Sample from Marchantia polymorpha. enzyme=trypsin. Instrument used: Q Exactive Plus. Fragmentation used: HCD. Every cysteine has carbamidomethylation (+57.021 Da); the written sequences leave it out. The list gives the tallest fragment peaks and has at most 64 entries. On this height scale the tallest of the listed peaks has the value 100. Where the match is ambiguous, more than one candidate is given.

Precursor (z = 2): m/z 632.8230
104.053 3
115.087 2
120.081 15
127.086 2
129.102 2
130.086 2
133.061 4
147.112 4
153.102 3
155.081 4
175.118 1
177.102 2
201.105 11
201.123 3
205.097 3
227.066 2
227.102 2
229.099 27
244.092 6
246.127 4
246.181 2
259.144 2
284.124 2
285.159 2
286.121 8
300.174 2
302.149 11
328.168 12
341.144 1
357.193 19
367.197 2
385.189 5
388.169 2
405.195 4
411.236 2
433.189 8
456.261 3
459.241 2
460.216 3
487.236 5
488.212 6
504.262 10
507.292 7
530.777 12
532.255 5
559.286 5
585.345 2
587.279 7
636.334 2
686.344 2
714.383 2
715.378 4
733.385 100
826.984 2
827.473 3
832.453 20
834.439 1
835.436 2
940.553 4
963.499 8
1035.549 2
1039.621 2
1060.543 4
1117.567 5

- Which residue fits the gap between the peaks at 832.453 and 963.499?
  gap=131.046; residue=methionine (M); residue mass=131.040

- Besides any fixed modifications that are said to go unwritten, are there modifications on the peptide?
  The answer is no.

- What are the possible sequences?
  FGPMVPEGGFVK
Reliability: firm, 99%

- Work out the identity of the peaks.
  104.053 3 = immonium M
115.087 2 = ?
120.081 15 = immonium F
127.086 2 = internal-GP-CO
129.102 2 = y1-H2O
130.086 2 = y1-NH3
133.061 4 = ?
147.112 4 = y1
153.102 3 = ?
155.081 4 = internal-GP
175.118 1 = ?
177.102 2 = a2
201.105 11 = internal-PM-CO
201.123 3 = ?
205.097 3 = b2
227.066 2 = ?
227.102 2 = internal-PE
229.099 27 = internal-PM
244.092 6 = ?
246.127 4 = ?
246.181 2 = y2
259.144 2 = ?
284.124 2 = internal-PEG
285.159 2 = ?
286.121 8 = internal-GPM
300.174 2 = ?
302.149 11 = b3
328.168 12 = internal-PMV
341.144 1 = internal-PEGG
357.193 19 = ?
367.197 2 = y7^2
385.189 5 = internal-GPMV
388.169 2 = ?
405.195 4 = a4
411.236 2 = ?
433.189 8 = b4
456.261 3 = ?
459.241 2 = ?
460.216 3 = ?
487.236 5 = ?
488.212 6 = internal-PEGGF
504.262 10 = a5
507.292 7 = y5
530.777 12 = y10^2
532.255 5 = b5
559.286 5 = y11^2
585.345 2 = ?
587.279 7 = internal-PEGGFV
636.334 2 = y6
686.344 2 = ?
714.383 2 = ?
715.378 4 = y7-H2O
733.385 100 = y7
826.984 2 = ?
827.473 3 = ?
832.453 20 = y8
834.439 1 = ?
835.436 2 = ?
940.553 4 = ?
963.499 8 = y9
1035.549 2 = ?
1039.621 2 = ?
1060.543 4 = y10
1117.567 5 = y11
Probably co-isolated: DQLGTTQLVLIEAPNKR (3+, m/z 632.69): 175.118 = y1; 244.092 = b2; 585.345 = y5; 714.383 = y6; 827.473 = y7; 940.553 = y8; 1039.621 = y9